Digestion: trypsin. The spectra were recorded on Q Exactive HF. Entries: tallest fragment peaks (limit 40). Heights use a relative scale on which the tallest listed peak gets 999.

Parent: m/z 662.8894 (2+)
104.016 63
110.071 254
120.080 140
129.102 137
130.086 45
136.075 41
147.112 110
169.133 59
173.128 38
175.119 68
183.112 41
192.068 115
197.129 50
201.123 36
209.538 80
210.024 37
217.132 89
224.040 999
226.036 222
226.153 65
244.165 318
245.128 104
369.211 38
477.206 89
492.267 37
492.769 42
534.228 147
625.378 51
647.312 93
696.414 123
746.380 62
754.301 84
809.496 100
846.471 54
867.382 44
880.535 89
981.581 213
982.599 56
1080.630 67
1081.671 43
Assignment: FPVTAIASILHR
Confidence: 99%
Runners-up: none in contention
Mods: none; Formula: C62H101N17O15; Mass error: -1.6 ppm; Share of listed intensity explained: 28%; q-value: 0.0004; Observed mass: 1323.764 Da
Assignments: 175.12: y1 | 625.38: y5 | 696.41: y6 | 809.50: y7 | 880.54: y8 | 981.58: y9 | 245.13: b2 | 217.13: a2 | 369.21: internal PVTA | 110.07: immonium H | 120.08: immonium F